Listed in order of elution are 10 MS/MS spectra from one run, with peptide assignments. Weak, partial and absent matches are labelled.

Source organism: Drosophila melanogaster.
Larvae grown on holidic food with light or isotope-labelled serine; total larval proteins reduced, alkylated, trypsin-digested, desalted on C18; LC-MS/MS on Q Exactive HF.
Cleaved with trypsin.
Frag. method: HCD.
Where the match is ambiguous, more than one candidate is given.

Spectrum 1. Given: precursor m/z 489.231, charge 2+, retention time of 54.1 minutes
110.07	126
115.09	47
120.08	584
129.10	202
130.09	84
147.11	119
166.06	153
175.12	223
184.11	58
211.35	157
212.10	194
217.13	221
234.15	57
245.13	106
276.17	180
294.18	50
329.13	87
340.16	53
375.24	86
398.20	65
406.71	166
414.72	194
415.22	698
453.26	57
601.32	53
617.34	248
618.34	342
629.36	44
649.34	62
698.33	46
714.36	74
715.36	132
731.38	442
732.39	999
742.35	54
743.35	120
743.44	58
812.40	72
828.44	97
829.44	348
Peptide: [Formyl]-HYMVSQGK 0.40
Observed mass: 976.447 Da
Ion assignments:
110.07 Imm-H
129.10 y(1)-H2O+
130.09 y(1)-NH3+
147.11 y(1)+
166.06 b(1)+
329.13 b(2)+
649.34 y(6)+
812.40 y(7)+

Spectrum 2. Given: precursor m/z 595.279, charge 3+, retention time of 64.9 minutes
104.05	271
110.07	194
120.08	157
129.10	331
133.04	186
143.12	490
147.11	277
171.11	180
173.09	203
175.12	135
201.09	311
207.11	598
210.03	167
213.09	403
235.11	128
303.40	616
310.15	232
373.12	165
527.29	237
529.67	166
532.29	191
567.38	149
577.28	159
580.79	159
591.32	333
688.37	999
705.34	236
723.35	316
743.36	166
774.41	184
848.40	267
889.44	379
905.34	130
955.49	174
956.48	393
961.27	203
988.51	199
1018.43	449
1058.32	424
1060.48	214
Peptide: ATHPSTQPDC[Carbamidomethyl]PPEFAK isolated at M+1 0.90
Elemental formula: C77H115N21O26S
Monoisotopic mass: 1781.8043 Da
Cleavages seen: 7 of 15
Protein's organism: Drosophila melanogaster
Observed mass: 1782.815 Da (M+1 peak)
Ion assignments:
110.07 Imm-H
120.08 Imm-F
129.10 y(1)-H2O+
133.04 Imm-C(cam)
147.11 y(1)+
173.09 b(2)+
310.15 b(3)+
373.12 internal-PDC[Carbamidomethyl]
577.28 b(6)-H2O+
591.32 y(5)+
688.37 y(6)+
705.34 b(7)-H2O+
723.35 b(7)+
848.40 y(7)+
1060.48 y(9)+

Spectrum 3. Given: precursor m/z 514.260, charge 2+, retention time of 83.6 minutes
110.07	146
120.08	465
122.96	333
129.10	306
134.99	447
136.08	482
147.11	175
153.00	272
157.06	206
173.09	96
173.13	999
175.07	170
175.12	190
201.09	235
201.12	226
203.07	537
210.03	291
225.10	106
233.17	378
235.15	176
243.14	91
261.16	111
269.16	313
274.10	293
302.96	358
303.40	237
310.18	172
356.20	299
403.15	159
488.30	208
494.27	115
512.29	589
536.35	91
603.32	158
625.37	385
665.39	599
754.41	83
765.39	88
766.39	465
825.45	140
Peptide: SDAELGVSHL 0.99
Elemental formula: C43H70N12O17
Monoisotopic mass: 1026.4982 Da
Cleavages seen: 6 of 9
Protein's organism: Drosophila melanogaster
Observed mass: 1026.505 Da
Ion assignments:
110.07 Imm-H
175.07 a(2)+
203.07 b(2)+
269.16 y(2)+
274.10 b(3)+
356.20 y(3)+
403.15 b(4)+
494.27 y(5)-H2O+
512.29 y(5)+
625.37 y(6)+
754.41 y(7)+
825.45 y(8)+

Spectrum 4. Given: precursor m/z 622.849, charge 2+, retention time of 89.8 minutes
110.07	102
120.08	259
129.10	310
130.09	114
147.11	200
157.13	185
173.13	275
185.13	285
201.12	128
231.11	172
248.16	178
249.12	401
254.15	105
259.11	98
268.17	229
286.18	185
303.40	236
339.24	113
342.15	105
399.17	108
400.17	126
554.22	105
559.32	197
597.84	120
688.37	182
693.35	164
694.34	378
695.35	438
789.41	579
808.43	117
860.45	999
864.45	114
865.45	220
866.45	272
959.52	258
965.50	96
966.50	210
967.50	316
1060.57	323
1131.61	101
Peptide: IATVATEIEAAR 0.99
Elemental formula: C53H93N15O19
Monoisotopic mass: 1243.6772 Da
Cleavages seen: 7 of 11
Observed mass: 1243.683 Da
Ion assignments:
157.13 a(2)+
185.13 b(2)+
268.17 b(3)-H2O+
286.18 b(3)+
559.32 y(5)+
688.37 y(6)+
789.41 y(7)+
860.45 y(8)+
959.52 y(9)+
1060.57 y(10)+
1131.61 y(11)+

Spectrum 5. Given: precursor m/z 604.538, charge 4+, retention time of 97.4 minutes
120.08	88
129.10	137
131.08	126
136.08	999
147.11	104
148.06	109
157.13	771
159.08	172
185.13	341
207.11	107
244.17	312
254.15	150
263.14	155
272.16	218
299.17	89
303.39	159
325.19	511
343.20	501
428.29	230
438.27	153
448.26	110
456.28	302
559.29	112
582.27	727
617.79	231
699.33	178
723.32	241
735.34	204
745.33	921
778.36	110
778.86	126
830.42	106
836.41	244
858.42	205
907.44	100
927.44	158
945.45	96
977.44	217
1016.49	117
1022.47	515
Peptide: RYFDYLSAYSAVNQGHC[Carbamidomethyl]HPK isolated at M+2 0.99
Elemental formula: C108H153N31O31S
Monoisotopic mass: 2412.1069 Da
Cleavages seen: 10 of 19
Protein's organism: Drosophila melanogaster
Observed mass: 2414.123 Da (M+2 peak)
Ion assignments:
120.08 Imm-F
129.10 y(1)-H2O+
131.08 internal-SA-CO
136.08 Imm-Y
147.11 y(1)+
159.08 internal-SA
244.17 y(2)+
254.15 internal-LSA-H2O
272.16 internal-LSA
582.27 b(4)+
617.79 y(11)++
699.33 y(12)++
735.34 y(6)+
745.33 b(5)+
778.36 y(14)++
778.86 y(14)++ iso1
830.42 a(6)+
858.42 b(6)+
927.44 b(7)-H2O+
945.45 b(7)+
977.44 y(8)+
1016.49 b(8)+

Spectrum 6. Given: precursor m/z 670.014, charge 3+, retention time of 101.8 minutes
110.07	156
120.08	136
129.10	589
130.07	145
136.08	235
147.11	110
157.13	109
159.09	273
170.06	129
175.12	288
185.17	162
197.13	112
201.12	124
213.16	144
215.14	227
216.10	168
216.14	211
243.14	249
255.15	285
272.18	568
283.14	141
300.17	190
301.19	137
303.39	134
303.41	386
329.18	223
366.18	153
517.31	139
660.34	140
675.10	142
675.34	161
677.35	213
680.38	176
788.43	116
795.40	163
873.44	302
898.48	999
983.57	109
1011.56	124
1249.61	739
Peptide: WLATASKPEDIDYATIGR isolated at M+1 0.90
Elemental formula: C90H139N23O29
Monoisotopic mass: 2006.0109 Da
Cleavages seen: 6 of 17
Protein's organism: Drosophila melanogaster
Observed mass: 2007.020 Da (M+1 peak)
Ion assignments:
136.08 Imm-Y
159.09 Imm-W
175.12 y(1)+
272.18 a(2)+
300.17 b(2)+
517.31 y(5)+
680.38 y(6)+
795.40 y(7)+
1249.61 y(11)+

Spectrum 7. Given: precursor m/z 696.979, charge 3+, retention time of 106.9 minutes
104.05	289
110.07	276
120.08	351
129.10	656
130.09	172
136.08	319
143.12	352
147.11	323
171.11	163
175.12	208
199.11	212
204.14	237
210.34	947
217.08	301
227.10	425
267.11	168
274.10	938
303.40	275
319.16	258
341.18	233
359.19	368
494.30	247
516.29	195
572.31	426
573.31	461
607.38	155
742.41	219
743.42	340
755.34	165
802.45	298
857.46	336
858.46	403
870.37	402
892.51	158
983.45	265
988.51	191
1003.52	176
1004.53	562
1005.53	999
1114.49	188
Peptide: MEQVSTAPEMLDQDMAYK isolated at M+2 0.85
Elemental formula: C87H139N21O32S3
Monoisotopic mass: 2085.9057 Da
Cleavages seen: 5 of 17
Protein's organism: Drosophila melanogaster
Observed mass: 2087.915 Da (M+2 peak)
Ion assignments:
104.05 Imm-M
129.10 y(1)-H2O+
130.09 y(1)-NH3+
136.08 Imm-Y
147.11 y(1)+
755.34 y(6)+
870.37 y(7)+
983.45 y(8)+
1114.49 y(9)+

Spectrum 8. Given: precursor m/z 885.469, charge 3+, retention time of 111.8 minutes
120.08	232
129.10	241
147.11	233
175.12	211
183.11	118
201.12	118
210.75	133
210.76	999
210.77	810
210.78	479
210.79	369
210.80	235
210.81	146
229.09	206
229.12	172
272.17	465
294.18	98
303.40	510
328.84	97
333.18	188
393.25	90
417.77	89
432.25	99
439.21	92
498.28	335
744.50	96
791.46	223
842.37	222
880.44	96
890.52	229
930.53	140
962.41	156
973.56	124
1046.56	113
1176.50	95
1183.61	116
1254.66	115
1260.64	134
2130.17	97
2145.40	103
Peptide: RNNLPPVVTLC[Carbamidomethyl]QGGTDVGQTLVADK isolated at M+2 0.90
Elemental formula: C112H190N34O38S
Monoisotopic mass: 2651.3701 Da
Cleavages seen: 8 of 24
Protein's organism: Drosophila melanogaster
Observed mass: 2653.385 Da (M+2 peak)
Ion assignments:
129.10 y(1)-H2O+
147.11 y(1)+
333.18 y(3)+
432.25 y(4)+
498.28 b(4)+
791.46 b(7)+
890.52 b(8)+
930.53 y(9)+
973.56 b(9)-H2O+
1260.64 y(13)+

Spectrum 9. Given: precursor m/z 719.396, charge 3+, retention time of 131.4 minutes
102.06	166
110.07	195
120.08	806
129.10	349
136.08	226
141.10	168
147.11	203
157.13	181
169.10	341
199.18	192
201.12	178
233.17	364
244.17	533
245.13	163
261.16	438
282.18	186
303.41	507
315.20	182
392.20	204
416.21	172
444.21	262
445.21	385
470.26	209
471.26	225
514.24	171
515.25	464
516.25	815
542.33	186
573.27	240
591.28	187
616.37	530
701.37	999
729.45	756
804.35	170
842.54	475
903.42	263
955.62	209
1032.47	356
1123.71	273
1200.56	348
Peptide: GKLTEC[Carbamidomethyl]DVEPALLISLTAPK isolated at M+1 0.99
Elemental formula: C95H163N23O31S
Monoisotopic mass: 2154.1606 Da
Cleavages seen: 10 of 19
Protein's organism: Drosophila melanogaster
Observed mass: 2155.166 Da (M+1 peak)
Ion assignments:
102.06 Imm-E
129.10 y(1)-H2O+
141.10 b(3)-H2O++
147.11 y(1)+
169.10 b(2)-NH3+
244.17 y(2)+
282.18 b(3)-NH3+
315.20 y(3)+
616.37 y(6)+
729.45 y(7)+
804.35 b(7)+
842.54 y(8)+
903.42 b(8)+
955.62 y(9)+
1032.47 b(9)+
1123.71 y(11)+
1200.56 b(11)+

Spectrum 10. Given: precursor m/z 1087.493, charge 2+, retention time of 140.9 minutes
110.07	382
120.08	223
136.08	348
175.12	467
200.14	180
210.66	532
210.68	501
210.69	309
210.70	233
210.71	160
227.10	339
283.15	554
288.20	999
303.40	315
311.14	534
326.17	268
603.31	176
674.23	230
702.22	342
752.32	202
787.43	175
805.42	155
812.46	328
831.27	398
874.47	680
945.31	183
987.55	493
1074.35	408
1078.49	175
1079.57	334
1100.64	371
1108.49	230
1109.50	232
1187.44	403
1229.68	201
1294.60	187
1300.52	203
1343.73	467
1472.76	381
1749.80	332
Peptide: C[Pyro-carbamidomethyl]YEEHENEIISALEADLR 0.70
Observed mass: 2172.971 Da
Ion assignments:
110.07 Imm-H
136.08 Imm-Y
175.12 y(1)+
288.20 y(2)+
603.31 y(5)+
674.23 a(5)+
702.22 b(5)+
787.43 y(7)+
805.42 y(14)++
831.27 b(6)+
874.47 y(8)+
945.31 b(7)+
987.55 y(9)+
1074.35 b(8)+
1078.49 precursor-H2O++
1100.64 y(10)+
1187.44 b(9)+
1229.68 y(11)+
1300.52 b(10)+
1343.73 y(12)+
1472.76 y(13)+